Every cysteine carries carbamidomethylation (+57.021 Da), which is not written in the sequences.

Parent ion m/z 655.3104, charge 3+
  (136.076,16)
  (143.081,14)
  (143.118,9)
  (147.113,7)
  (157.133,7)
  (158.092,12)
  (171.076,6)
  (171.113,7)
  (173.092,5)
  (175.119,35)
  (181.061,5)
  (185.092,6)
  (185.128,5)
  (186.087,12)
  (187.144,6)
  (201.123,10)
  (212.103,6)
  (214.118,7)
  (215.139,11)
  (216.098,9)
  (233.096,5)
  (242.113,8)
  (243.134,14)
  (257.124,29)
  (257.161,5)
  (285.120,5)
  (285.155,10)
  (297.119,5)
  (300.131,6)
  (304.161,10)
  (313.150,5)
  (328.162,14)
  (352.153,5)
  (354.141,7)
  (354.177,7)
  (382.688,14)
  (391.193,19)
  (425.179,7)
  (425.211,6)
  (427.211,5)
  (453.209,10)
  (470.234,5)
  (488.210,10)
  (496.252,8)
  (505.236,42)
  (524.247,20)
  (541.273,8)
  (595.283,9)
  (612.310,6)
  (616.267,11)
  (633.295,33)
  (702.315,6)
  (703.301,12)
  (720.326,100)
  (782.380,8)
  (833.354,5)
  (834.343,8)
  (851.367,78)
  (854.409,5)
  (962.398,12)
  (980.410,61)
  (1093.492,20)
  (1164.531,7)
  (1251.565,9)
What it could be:
  AANAGGVATSALEMSQNSER 0.99
Modified residues: none | Elemental formula: C77H130N26O32S | Explained intensity: 82% | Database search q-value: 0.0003 | Measured neutral mass: 1962.909 Da | Residues the ladder does not order: G5-V7
Explained peaks:
175.119: y1
304.161: y2
391.193: y3
505.236: y4
633.295: y5
720.326: y6
851.367: y7
980.410: y8
1093.492: y9
1164.531: y10
1251.565: y11
854.409: y17++
143.081: b2
257.124: b3
328.162: b4
541.273: b7
612.310: b8
158.092: y1-NH3
488.210: y4-NH3
616.267: y5-NH3
702.315: y6-H2O
703.301: y6-NH3
352.153: y6-NH3++
833.354: y7-H2O
834.343: y7-NH3
962.398: y8-H2O
425.179: b6-NH3
524.247: b7-NH3
595.283: b8-NH3
782.380: b10-H2O
143.118: internal VA-CO
157.133: internal AL-CO
171.113: internal VA
173.092: internal AT
185.128: internal AL
186.087: internal AN
214.118: internal GGV
215.139: internal LE-CO
216.098: internal SQ
243.134: internal LE
285.155: internal AGGV
300.131: internal NAGG

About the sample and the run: Protease: trypsin. Acquired on Q Exactive with HCD.